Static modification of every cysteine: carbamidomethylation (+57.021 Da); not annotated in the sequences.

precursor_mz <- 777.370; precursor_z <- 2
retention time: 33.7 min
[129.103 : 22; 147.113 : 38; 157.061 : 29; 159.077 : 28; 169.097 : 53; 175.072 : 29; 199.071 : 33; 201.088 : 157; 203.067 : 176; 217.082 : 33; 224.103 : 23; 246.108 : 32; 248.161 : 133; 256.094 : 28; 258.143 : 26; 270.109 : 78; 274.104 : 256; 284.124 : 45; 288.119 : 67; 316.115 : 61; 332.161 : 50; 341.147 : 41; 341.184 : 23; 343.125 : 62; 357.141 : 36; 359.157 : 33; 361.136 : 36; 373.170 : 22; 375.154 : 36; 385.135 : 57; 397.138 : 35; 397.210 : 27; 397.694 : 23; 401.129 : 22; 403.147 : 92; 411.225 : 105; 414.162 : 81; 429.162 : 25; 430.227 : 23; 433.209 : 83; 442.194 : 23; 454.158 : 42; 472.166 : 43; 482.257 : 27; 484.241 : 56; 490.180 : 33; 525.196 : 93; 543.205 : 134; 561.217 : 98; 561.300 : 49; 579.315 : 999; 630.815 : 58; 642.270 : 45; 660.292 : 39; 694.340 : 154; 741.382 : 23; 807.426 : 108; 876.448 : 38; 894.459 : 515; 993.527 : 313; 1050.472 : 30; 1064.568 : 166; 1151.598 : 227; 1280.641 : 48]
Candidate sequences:
  SDAESAVSIDPAYTK, probability 0.99
Molecular formula: C66H104N16O27; Theoretical neutral mass: 1552.7257 Da; Share of listed intensity explained: 85%; Bonds covered: 13 of 14; Observed mass: 1552.725 Da; Order not shown by the fragments: S1-D2
Ion assignments: y1-18 129.10, y1 147.11, SA internal 159.08, PA internal 169.10, a2 175.07, ES-18 internal 199.07, AE internal 201.09, b2 203.07, ES internal 217.08, a3 246.11, y2 248.16, b3-18 256.09, AES-18 internal 270.11, b3 274.10, DPA internal 284.12, AES internal 288.12, DAE internal 316.12, PAY internal 332.16, AESA internal 359.16, a4 375.15, b4-18 385.14, IDPA internal 397.21, b4 403.15, y3 411.23, PAYT internal 433.21, b5-18 472.17, y4 482.26, b5 490.18, b6-18 543.21, b6 561.22, y5-18 561.30, y5 579.32, b7-18 642.27, b7 660.29, y6 694.34, y7 807.43, y8-18 876.45, y8 894.46, y9 993.53, y10 1064.57, y11 1151.60, y12 1280.64

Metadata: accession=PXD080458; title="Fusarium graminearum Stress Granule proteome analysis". Sample organism: Fusarium graminearum. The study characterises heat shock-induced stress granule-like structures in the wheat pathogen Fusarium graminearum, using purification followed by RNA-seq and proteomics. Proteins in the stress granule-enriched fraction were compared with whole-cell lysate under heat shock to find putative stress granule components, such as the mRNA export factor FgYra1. Sample conditions: extract: stress granule-enriched fraction. Protease used: trypsin. The instrument used was Q Exactive.